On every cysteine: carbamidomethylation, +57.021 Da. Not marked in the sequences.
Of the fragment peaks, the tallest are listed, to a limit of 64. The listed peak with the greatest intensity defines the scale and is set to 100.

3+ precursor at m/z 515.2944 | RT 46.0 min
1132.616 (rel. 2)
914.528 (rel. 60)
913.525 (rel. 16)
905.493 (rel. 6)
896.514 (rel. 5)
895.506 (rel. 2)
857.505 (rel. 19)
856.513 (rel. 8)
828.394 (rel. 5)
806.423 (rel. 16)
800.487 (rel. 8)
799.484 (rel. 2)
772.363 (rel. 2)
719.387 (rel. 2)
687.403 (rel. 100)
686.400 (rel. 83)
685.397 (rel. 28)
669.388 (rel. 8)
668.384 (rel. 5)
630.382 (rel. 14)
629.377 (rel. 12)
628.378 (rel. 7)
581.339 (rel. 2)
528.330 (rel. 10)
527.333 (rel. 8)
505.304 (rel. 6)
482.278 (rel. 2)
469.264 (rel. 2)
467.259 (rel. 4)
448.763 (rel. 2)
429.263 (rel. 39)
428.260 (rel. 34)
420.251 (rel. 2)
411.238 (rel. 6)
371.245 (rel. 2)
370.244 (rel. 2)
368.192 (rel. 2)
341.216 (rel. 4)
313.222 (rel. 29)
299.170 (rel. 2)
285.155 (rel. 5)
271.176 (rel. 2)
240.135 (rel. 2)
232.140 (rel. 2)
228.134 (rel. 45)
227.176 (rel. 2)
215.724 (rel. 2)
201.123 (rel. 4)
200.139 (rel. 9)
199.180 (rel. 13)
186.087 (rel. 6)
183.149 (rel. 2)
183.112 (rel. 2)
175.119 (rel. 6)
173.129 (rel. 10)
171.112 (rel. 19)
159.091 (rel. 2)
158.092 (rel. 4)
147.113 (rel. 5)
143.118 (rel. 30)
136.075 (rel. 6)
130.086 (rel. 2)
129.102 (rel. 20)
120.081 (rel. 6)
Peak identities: 147.113 [y1] | 719.387 [y6] | 806.423 [y7] | 905.493 [y8] | 1132.616 [y10] | 227.176 [b2] | 341.216 [b3] | 129.102 [y1-18] | 130.086 [y1-17] | 199.180 [a2] | 313.222 [a3]
Top hit: ILNANLVSSDELKK
Confidence: fairly high, 90%
Modified residues: none
Theoretical neutral mass: 1542.8617 Da
Error: -0.2 ppm
Share of listed intensity explained: 13%
Bond coverage: 7 of 13
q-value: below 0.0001
Observed mass: 1542.861 Da

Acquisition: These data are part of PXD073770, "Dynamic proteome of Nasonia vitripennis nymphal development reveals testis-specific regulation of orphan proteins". The specimen is from Nasonia vitripennis. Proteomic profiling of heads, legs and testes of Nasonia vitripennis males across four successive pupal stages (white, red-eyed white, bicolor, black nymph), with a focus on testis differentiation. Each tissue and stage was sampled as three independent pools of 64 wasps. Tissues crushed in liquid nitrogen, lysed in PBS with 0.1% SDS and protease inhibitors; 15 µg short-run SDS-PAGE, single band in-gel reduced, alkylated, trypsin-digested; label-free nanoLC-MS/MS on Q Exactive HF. Protein cleavage by trypsin. Recorded on Q Exactive HF.